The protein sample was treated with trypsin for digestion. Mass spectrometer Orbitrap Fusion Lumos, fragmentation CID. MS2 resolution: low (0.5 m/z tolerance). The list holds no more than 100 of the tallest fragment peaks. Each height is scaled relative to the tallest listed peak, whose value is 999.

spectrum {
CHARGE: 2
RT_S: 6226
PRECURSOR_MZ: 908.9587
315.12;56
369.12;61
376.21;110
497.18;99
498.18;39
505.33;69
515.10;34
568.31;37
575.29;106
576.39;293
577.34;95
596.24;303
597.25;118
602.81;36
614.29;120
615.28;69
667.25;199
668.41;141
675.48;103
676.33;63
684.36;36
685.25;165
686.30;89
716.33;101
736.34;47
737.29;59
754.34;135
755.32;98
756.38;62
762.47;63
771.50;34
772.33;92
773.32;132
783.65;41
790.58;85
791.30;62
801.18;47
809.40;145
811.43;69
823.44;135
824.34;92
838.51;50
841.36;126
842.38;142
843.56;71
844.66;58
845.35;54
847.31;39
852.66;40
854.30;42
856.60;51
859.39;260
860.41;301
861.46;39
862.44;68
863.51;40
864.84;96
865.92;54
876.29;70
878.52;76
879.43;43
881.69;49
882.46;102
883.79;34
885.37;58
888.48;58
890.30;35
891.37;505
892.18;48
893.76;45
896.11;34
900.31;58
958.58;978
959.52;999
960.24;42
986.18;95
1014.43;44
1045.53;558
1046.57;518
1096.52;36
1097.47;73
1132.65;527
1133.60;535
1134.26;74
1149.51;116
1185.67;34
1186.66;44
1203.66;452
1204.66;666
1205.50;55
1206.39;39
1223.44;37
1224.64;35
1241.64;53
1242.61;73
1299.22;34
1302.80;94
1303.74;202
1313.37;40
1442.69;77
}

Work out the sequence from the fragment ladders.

The precursor is at m/z 908.9587, its charge is 2+, and its neutral mass is 1815.903 Da.

y series read C-terminus first; origin at water plus a proton (19.018):
y1 376.21: +357.19 = K(+229.16)
y2 505.33: +129.12 = E
y3 576.39: +71.06 = A
y4 675.48: +99.09 = V
y5 790.58: +115.10 = D
y6 861.46: +70.88 = A
y7 958.58: +97.12 = P
y8 1045.53: +86.95 = S
y9 1132.65: +87.12 = S
y10 1203.66: +71.01 = A
y11 1302.80: +99.14 = V
Whole peptide (MH+) minus the last y ion: 514.11 = a gap, left open

b fragments, read from the N-terminus, starting with one proton (1.007):
b? 614.29: +613.28 = a gap, left open
b? 685.25: +70.96 = A
b? 772.33: +87.08 = S
b? 859.39: +87.06 = S
b? 1241.64: +382.25 = a gap, left open
End of the b ladder to MH+ - H2O: 557.26 = a gap, left open

The steps fix [gap 514.11]VASSPADVAEK(+229.16), where a mass stands for residues that they leave open.

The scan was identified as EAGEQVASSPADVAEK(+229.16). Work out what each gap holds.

514.11: EAGEQ, 514.202 by calculation
The peptide's calculated mass is 1815.905 Da.

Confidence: 99%
Ions assigned: y1 = 376.21 | y2 = 505.33 | y3 = 576.39 | y4 = 675.48 | y5 = 790.58 | y6 = 861.46 | y7 = 958.58 | y8 = 1045.53 | y9 = 1132.65 | y10 = 1203.66 | y11 = 1302.80 | y14^2+ = 809.40 | b6 = 614.29 | b7 = 685.25 | b8 = 772.33 | b9 = 859.39 | b13 = 1241.64 | y10-H2O = 1185.67 | y10-NH3 = 1186.66 | b4-H2O = 369.12 | b5-H2O = 497.18 | b6-H2O = 596.24 | b7-H2O = 667.25 | b8-H2O = 754.34 | b9-H2O = 841.36 | b9-NH3 = 842.38 | y3 isotope = 577.34 | b7 isotope = 686.30